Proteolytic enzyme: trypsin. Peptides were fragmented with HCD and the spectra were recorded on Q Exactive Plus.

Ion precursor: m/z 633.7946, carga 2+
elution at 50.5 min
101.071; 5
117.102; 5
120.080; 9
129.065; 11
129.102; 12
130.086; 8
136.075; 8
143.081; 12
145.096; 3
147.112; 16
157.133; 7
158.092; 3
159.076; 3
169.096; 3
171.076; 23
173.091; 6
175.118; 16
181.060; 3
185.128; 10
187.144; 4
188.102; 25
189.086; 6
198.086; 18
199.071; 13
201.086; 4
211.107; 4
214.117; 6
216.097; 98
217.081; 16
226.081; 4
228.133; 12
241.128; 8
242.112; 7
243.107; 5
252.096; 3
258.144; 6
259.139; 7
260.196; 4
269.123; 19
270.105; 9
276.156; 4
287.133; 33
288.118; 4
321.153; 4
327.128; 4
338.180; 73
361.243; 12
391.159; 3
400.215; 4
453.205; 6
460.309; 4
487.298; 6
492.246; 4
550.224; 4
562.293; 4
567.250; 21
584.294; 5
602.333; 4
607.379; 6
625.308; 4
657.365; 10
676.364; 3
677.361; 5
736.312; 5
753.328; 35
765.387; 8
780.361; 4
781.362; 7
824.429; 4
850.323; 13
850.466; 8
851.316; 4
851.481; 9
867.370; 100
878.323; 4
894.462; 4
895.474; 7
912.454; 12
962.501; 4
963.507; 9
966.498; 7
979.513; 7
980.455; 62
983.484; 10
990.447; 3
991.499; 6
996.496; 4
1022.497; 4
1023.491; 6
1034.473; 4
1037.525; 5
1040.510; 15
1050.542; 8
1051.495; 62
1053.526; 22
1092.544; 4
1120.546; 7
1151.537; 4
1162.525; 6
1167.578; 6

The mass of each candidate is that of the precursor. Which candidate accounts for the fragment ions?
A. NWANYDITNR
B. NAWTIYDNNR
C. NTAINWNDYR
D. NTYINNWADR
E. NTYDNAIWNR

Pick C, NTAINWNDYR. The matched b and y ions number 1 for A, 1 for B, 11 for C, 4 for D and 3 for E.

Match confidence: 99%
Interpreted peaks: y1 (175.118), y2 (338.180), y3 (453.205), y4 (567.250), y5 (753.328), y6 (867.370), y7 (980.455), y8 (1051.495), b2 (216.097), b3 (287.133), b4 (400.215), y1-NH3 (158.092), y2-NH3 (321.153), y4-NH3 (550.224), y8-NH3 (1034.473), b2-H2O (198.086), b2-NH3 (199.071), b3-H2O (269.123), b3-NH3 (270.105), a2 (188.102), a3 (259.139), internal TA-CO (145.096), internal AI-CO (157.133), internal TA (173.091), internal AI (185.128), internal IN (228.133), immonium Y (136.075)